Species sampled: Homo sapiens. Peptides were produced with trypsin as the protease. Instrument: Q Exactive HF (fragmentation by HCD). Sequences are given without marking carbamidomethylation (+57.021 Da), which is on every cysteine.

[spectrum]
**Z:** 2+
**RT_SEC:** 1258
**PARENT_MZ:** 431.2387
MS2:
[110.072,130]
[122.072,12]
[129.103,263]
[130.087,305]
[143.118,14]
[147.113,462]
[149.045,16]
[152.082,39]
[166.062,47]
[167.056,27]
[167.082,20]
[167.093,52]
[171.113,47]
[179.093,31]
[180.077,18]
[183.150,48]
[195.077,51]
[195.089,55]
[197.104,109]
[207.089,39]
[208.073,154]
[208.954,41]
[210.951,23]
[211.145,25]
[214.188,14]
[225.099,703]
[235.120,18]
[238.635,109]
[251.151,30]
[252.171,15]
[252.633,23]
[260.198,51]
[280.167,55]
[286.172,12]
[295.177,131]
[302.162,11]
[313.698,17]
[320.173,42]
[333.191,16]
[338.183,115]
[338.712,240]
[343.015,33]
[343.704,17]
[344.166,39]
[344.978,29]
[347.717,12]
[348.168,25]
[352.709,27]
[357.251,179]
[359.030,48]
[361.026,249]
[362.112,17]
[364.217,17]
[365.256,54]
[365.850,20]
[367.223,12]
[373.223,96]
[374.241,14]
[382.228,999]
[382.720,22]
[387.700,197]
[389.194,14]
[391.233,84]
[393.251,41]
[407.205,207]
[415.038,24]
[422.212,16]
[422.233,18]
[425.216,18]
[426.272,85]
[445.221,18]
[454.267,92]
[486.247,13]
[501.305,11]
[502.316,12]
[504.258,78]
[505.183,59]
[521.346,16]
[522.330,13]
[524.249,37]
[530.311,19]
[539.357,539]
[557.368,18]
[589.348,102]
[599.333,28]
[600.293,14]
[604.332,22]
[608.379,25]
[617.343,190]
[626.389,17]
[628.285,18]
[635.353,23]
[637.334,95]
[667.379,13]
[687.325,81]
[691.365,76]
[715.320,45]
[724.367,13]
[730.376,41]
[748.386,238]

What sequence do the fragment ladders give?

The precursor ion at m/z 431.2387 carries charge 2+, so its neutral mass is 860.463 Da.

Series: y; read from: C-terminus; start: water plus a proton (19.018):
y1 147.113: +128.095 = K
y2 260.198: +113.085 = L/I
y3 374.241: +114.043 = N
y5 604.332: +230.091 = possibly E + T, or M + V
y6 691.365: +87.033 = S
y7 748.386: +57.021 = G
Spacing between the final y ion and MH+: 113.08 = L/I

The steps fix LGS[gap 230.091]NLK, where a mass stands for residues that they leave open. Leu and Ile weigh the same, so both are written L.

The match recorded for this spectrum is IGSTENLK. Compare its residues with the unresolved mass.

The gap of 230.091 is TE, calculated 230.090.
Total: 860.460 Da calculated, 860.463 Da from the precursor.

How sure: 99%
Fragment matches:
147.113: y1
130.087: y1-NH3
129.103: y1-H2O
748.386: y7
691.365: y6
260.198: y2
171.113: b2
730.376: y7-H2O
604.332: y5
422.233: precursor-H2O 2+
143.118: a2
374.241: y3